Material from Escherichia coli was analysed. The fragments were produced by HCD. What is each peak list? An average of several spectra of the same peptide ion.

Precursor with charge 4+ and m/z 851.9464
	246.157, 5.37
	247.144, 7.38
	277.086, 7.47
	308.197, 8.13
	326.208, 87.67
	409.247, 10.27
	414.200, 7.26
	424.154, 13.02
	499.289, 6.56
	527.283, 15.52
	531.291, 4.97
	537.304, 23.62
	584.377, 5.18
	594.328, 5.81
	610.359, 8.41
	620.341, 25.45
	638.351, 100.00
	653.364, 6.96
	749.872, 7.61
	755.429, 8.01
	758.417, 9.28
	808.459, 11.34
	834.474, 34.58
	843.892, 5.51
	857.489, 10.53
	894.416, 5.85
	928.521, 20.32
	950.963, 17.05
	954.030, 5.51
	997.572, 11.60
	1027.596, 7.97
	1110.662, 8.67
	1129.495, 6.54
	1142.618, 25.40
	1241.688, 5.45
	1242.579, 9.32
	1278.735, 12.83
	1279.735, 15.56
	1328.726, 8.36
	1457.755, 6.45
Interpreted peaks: y5 584.377 | y9 997.572 | y9^2 499.289 | y10 +I 1110.662 | y17^2 954.030 | b9 1129.495 | b10 +I 1242.579 | b12^2 +KQ 749.872
Peptide: YFREEFEAGIKQPFSNTHLIN[+0.9840]GIQPNLLK
Confidence: uncertain